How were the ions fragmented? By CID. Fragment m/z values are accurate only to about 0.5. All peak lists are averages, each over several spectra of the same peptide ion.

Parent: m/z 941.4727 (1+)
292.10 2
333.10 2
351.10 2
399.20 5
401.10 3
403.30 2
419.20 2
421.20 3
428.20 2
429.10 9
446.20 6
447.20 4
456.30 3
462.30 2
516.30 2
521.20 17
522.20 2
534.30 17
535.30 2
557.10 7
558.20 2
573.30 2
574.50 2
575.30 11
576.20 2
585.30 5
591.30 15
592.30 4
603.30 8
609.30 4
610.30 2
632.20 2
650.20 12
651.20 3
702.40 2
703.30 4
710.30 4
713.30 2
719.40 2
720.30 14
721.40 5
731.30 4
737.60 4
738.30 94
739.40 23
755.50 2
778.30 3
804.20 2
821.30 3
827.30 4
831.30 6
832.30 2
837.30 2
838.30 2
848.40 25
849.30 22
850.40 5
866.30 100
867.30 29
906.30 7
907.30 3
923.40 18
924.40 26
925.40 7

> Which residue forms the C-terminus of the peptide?
Residue: glycine (G).

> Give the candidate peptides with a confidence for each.
YKELGFQG (0.99)

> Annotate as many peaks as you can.
y5 = 521.20, y5 iso1 = 522.20, b4 = 534.30, b4 iso1 = 535.30, b5 = 591.30, b5 iso1 = 592.30, y6 = 650.20, y6 iso1 = 651.20, b6-H2O = 720.30, b6-H2O iso1 = 721.40, b6 = 738.30, b6 iso1 = 739.40, b7-H2O = 848.40, b7 = 866.30, b7 iso1 = 867.30, precursor-H2O = 923.40, precursor-NH3 = 924.40

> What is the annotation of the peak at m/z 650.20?
m/z: 650.20 | Ion: y6 | Description: the last 6 residues (ELGFQG), charge 1+

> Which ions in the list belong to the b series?
b4, b5, b6 and b7.

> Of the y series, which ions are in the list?
y5 and y6.

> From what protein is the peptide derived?
Myoglobin (Mb, Q9QZ76), residues 147 to 154.